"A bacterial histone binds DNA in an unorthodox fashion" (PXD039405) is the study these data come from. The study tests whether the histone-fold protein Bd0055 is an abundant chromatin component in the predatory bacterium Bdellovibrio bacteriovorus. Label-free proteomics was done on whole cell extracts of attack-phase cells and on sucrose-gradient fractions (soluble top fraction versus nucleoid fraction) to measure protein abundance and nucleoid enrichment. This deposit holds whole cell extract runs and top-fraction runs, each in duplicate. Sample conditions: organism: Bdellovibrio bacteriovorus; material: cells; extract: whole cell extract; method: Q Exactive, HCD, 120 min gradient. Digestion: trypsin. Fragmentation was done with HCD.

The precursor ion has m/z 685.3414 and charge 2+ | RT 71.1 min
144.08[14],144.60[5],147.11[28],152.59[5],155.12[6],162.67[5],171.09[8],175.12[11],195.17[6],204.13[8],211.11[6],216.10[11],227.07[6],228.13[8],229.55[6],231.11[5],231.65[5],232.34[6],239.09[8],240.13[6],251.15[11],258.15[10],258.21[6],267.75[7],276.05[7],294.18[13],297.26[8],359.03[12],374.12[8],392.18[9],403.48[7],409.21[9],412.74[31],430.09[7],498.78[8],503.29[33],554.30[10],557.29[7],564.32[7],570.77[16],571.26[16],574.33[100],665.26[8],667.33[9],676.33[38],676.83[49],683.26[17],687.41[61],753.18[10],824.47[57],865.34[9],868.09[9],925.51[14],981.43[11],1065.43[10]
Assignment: EDEATHLAGALSR (prob. 99%)
Mods: none
Chemical formula: C56H92N18O22
Precursor mass error: +3.6 ppm
Share of listed intensity explained: 57%
Protein match: Microtubule-binding protein (B9G79_12885, A0A1Z3NAC3)
Taxon: Bdellovibrio bacteriovorus
Peak assignments:
y6: 574.33
y7: 687.41
y8: 824.47
precursor-NH3++: 676.83
precursor-H2O++: 676.33
y5: 503.29
y8++: 412.74
b6: 683.26
y9: 925.51
y1: 175.12
int(HL): 251.15
y11-H2O++: 554.30
b6-H2O: 665.26
b3: 374.12
y10++: 498.78
b2-H2O: 227.07